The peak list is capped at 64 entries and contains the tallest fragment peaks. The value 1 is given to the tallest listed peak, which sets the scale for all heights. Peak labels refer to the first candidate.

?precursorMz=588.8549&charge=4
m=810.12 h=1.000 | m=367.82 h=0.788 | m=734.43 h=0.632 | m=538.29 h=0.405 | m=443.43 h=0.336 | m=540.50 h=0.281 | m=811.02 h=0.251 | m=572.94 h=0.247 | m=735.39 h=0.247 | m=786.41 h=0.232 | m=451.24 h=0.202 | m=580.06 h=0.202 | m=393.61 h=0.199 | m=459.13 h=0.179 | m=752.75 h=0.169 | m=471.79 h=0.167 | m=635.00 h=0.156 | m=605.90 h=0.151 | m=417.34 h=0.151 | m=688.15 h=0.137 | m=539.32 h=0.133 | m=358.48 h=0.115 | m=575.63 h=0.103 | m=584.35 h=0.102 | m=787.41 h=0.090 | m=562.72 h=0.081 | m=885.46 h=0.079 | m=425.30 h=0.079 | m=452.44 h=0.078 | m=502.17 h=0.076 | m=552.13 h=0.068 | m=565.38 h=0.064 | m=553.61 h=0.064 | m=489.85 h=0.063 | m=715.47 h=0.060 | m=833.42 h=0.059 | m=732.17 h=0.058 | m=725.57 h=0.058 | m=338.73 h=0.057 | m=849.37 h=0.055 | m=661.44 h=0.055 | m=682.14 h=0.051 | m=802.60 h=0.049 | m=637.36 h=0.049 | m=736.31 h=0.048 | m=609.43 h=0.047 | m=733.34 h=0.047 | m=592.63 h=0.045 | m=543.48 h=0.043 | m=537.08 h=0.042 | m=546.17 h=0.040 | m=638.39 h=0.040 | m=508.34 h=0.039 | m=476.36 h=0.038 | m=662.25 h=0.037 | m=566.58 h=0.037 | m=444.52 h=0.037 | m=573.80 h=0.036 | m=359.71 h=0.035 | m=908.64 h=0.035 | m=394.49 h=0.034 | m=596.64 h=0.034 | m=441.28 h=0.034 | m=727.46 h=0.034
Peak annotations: 451.24 = y1, 538.29 = y2, 637.36 = y3, 734.43 = y4, 367.82 = y4(2+), 715.47 = b4, 786.41 = b5, 885.46 = b6, 443.43 = b6(2+), 471.79 = b7(2+), 688.15 = b8(2+), 752.75 = b9(2+), 810.12 = b10(2+), 452.44 = y1 13C, 539.32 = y2 13C, 735.39 = y4 13C, 787.41 = b5 13C
Possible peptides: {"[TMTpro]-AEPLAVGK[TMTpro]EDPVSK[TMTpro]": 0.99}
Molecular formula: C87[13C]21H181N19[15N]6O31 | Calculated monoisotopic mass: 2351.3882 Da | Mass error: +1.0 ppm | Intensity explained: 55% | Protein match: G protein-regulated inducer of neurite outgrowth 1 (GPRIN1, Q7Z2K8) | Residues: 543-556

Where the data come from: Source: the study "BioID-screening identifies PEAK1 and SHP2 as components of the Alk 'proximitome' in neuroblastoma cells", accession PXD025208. Organism of origin: Homo sapiens. The study used BioID proximity labelling to identify proteins near the receptor tyrosine kinase ALK in neuroblastoma cells. Cells expressing inducible ALK-BirA* fusions were stimulated with ALKAL ligands with or without the ALK inhibitor lorlatinib. Biotinylated proteins were pulled down and quantified by TMT multiplexing. Sample details: strain: neuroblastoma cell line expressing inducible ALK-BirA*; material: cells; extract: streptavidin pull-down of biotinylated proteins. Digest: trypsin. The measurements used Orbitrap Fusion Lumos as the mass spectrometer and CID for fragmentation. MS2 resolution: low (0.5 m/z tolerance).